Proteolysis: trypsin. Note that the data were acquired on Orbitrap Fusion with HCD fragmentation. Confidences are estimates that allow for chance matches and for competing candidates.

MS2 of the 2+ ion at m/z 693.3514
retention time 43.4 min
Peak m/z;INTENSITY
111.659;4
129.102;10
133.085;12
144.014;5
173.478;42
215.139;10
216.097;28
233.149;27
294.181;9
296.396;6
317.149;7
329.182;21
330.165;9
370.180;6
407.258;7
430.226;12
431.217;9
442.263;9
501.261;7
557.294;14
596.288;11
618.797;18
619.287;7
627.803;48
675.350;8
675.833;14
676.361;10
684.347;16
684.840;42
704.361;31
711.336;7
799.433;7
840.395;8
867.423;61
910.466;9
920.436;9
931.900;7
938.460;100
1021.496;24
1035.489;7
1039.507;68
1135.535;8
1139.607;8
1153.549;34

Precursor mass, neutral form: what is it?
1384.688 Da, calculated as (m/z − 1.00728) × 2.

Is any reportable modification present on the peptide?
Negative.

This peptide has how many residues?
12 residues in total.

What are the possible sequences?
1. KALEDFYATNTL [very high]

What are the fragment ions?
y2-H2O (215.14); internal TN (216.10); y2 (233.15); y3-H2O (329.18); y3-NH3 (330.17); y4-H2O (430.23); y4-NH3 (431.22); b4 (442.26); y5-H2O (501.26); b5 (557.29); b11-H2O^2 (618.80); b11-NH3^2 (619.29); b11^2 (627.80); a6 (676.36); parent-H2O^2 (684.35); parent-NH3^2 (684.84); b6 (704.36); b7 (867.42); a8 (910.47); b8 (938.46); b9-H2O (1021.50); b9 (1039.51); b10-H2O (1135.54); b10 (1153.55)

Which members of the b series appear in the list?
b4, b5, b6, b7, b8, b9, b10 and b11.

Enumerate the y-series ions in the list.
y2.